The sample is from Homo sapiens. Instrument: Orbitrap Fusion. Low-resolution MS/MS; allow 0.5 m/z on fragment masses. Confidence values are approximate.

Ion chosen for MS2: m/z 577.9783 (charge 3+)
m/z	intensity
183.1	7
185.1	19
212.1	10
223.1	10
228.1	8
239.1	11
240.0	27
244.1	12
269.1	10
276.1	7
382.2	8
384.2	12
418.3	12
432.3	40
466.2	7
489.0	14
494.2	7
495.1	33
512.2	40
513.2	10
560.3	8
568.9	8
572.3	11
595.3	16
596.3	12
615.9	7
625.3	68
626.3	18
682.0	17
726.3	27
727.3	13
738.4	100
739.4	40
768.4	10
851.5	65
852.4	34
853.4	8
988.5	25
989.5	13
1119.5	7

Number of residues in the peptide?
Number of residues: 14.

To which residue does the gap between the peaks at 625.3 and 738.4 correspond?
Taking the difference yields 113.1, in agreement with leucine or isoleucine (L/I), residue mass 113.1.

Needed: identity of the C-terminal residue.
Arginine [R].

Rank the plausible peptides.
QQINEMHLLIQQAR[Label:13C(6)15N(4)] (0.99)

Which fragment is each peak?
185.1: y1 +R[Label:13C(6)15N(4)]; 384.2: y3 +QA; 512.2: y4 +Q; 625.3: y5 +I; 738.4: y6 +L; 851.5: y7 +L; 988.5: y8 +H; 495.1: y8++; 1119.5: y9 +M; 560.3: y9++; 682.0: y11++ +NE; 494.2: y4-H2O; 615.9: y10-H2O++; 240.0: b2-NH3; 466.2: b4-H2O; 595.3: b5-H2O; 726.3: b6-H2O; 432.3: b7-H2O++; 489.0: b8-H2O++; 239.1: b2-H2O or y2-NH3; 513.2: y4 M+1; 626.3: y5 M+1; 739.4: y6 M+1; 852.4: y7 M+1; 989.5: y8 M+1

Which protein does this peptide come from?
Exosome complex component 10 (EXOSC10, Q01780), residues 564 to 577.